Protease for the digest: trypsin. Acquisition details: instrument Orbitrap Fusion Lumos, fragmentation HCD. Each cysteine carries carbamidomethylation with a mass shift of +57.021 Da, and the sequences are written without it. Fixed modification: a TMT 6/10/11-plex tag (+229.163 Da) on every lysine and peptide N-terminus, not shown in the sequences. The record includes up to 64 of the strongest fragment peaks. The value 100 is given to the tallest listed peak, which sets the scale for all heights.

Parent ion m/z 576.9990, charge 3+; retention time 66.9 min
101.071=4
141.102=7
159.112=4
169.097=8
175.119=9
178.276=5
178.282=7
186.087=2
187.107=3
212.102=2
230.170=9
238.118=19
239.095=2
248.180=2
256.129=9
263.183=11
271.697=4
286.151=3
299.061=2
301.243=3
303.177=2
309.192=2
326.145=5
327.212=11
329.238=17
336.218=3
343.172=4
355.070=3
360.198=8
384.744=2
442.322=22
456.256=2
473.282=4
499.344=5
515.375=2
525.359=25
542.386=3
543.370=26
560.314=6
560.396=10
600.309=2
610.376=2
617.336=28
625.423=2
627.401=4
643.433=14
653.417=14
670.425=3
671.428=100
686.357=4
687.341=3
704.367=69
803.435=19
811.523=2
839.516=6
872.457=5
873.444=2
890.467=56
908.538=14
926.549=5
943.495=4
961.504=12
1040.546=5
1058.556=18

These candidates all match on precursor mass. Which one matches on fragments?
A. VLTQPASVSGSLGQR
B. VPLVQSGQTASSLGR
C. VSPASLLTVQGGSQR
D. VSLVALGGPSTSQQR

Choice A, VLTQPASVSGSLGQR. Ion matches (b and y): 17 for A, 2 for B, 3 for C and 3 for D.

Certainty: very high
What each peak is: {"175.12": "y1", "303.18": "y2", "360.20": "y3", "473.28": "y4", "560.31": "y5", "617.34": "y6", "704.37": "y7", "803.44": "y8", "890.47": "y9", "961.50": "y10", "1058.56": "y11", "329.24": "b1", "442.32": "b2", "543.37": "b3", "671.43": "b4", "839.52": "b6", "926.55": "b7", "286.15": "y2-17", "343.17": "y3-17", "456.26": "y4-17", "600.31": "y6-17", "686.36": "y7-18", "687.34": "y7-17", "872.46": "y9-18", "873.44": "y9-17", "943.50": "y10-18", "1040.55": "y11-18", "525.36": "b3-18", "653.42": "b4-18", "908.54": "b7-18", "301.24": "a1", "515.38": "a3", "643.43": "a4", "811.52": "a6", "141.10": "PA-28 internal", "159.11": "SV-28 internal", "169.10": "PA internal", "186.09": "GQ internal", "187.11": "SV internal", "238.12": "PAS-18 internal", "256.13": "PAS internal", "101.07": "Q immonium", "230.17": "whole tag"}